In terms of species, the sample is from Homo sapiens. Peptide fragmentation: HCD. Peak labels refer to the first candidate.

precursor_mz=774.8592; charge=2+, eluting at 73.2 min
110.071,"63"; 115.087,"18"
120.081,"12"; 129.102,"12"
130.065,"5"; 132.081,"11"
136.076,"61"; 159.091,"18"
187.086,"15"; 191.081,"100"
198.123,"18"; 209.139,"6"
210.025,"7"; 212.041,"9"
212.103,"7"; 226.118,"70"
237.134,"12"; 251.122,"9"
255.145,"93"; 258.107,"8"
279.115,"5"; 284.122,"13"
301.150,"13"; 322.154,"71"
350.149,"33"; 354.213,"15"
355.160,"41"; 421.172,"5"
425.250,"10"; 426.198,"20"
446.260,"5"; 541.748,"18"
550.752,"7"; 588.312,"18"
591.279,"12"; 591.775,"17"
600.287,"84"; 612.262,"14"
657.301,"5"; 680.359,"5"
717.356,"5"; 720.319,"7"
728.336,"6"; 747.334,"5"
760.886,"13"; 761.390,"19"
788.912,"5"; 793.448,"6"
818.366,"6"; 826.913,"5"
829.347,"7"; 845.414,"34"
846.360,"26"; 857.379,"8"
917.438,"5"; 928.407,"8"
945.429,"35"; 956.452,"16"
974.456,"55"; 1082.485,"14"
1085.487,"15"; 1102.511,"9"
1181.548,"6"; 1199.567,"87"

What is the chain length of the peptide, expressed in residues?
13 residues long.

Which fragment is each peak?
y2 +HV: 255.145
y3 +V: 354.213
y4 +A: 425.250
y5 +Y: 588.312
y6 +E: 717.356
y8 +AG: 845.414
y9 +E: 974.456
y10 +Q: 1102.511
y11 +P: 1199.567
y11++: 600.287
b2 +YW: 350.149
y2-H2O: 237.134
y9-H2O: 956.452
y10-NH3: 1085.487
y11-H2O: 1181.548
y11-H2O++: 591.279
y11-NH3++: 591.775
a2: 322.154
int PQ-CO: 198.123
int PQ: 226.118
int QE: 258.107
int PQE: 355.160
int AGEY: 421.172
int PQEA: 426.198
int PQEAGE: 612.262
Imm-H: 110.071
Imm-Y: 136.076
Imm-W: 159.091

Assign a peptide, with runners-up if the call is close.
YWPQEAGEYAVHV
Assignment confidence: confident
Other contenders: nothing close

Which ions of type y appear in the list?
y2, y3, y4, y5, y6, y8, y9, y10 and y11.